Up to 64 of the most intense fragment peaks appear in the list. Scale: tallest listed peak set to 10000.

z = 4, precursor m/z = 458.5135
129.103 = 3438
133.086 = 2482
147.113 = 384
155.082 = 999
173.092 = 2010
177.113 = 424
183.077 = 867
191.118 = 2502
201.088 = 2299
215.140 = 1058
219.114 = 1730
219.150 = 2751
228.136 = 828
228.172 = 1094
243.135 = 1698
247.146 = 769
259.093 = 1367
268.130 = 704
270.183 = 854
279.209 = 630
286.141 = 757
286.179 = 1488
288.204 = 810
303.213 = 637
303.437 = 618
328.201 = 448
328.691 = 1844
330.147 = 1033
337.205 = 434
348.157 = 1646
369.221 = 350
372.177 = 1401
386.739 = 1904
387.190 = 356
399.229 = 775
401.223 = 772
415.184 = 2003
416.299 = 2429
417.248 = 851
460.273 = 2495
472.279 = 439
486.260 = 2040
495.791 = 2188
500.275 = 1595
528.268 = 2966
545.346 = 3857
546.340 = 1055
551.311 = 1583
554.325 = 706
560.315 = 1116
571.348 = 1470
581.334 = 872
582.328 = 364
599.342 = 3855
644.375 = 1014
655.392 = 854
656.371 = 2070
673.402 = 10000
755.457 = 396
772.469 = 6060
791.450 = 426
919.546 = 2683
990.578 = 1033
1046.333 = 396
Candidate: VKEEIIEAFVQELRK - near certain, 99%
Molecular formula: C83H139N21O25
Cleavages seen: 12 of 14
Residues the ladder does not order: V1-K2
Matched peaks:
129.103 = 3438 y1-H2O
133.086 = 2482 ?
147.113 = 384 y1
155.082 = 999 ?
173.092 = 2010 internal EA-CO
177.113 = 424 ?
183.077 = 867 internal EA-H2O
191.118 = 2502 internal AF-CO
201.088 = 2299 internal EA
215.140 = 1058 internal EI-CO
219.114 = 1730 internal AF
219.150 = 2751 internal FV-CO
228.136 = 828 internal VQ
228.172 = 1094 b2
243.135 = 1698 internal EI
247.146 = 769 internal FV
259.093 = 1367 internal EE
268.130 = 704 ?
270.183 = 854 ?
279.209 = 630 ?
286.141 = 757 ?
286.179 = 1488 ?
288.204 = 810 ?
303.213 = 637 y2
303.437 = 618 ?
328.201 = 448 y5-H2O++
328.691 = 1844 y5-NH3++
330.147 = 1033 internal EAF-H2O
337.205 = 434 y5++
348.157 = 1646 internal EAF
369.221 = 350 ?
372.177 = 1401 internal EEI
386.739 = 1904 y6++
387.190 = 356 internal KEE
399.229 = 775 ?
401.223 = 772 ?
415.184 = 2003 ?
416.299 = 2429 y3
417.248 = 851 ?
460.273 = 2495 y7++
472.279 = 439 ?
486.260 = 2040 b4
495.791 = 2188 y8++
500.275 = 1595 internal KEEI
528.268 = 2966 ?
545.346 = 3857 y4
546.340 = 1055 ?
551.311 = 1583 y9-H2O++
554.325 = 706 ?
560.315 = 1116 y9++
571.348 = 1470 a5
581.334 = 872 b5-H2O
582.328 = 364 ?
599.342 = 3855 b5
644.375 = 1014 ?
655.392 = 854 y5-H2O
656.371 = 2070 y5-NH3
673.402 = 10000 y5
755.457 = 396 ?
772.469 = 6060 y6
791.450 = 426 ?
919.546 = 2683 y7
990.578 = 1033 y8
1046.333 = 396 ?

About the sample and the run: The sample was obtained from Homo sapiens. The sample: strain: HEK293; material: immunoprecipitated Myc-VASP gel band; genotype: overexpression of Myc-tagged human VASP; treatment: MG-132; dose: 10 µM; time: 1 h; extract: Myc immunoprecipitation. Digestion: trypsin. Acquisition: HCD on Q Exactive HF.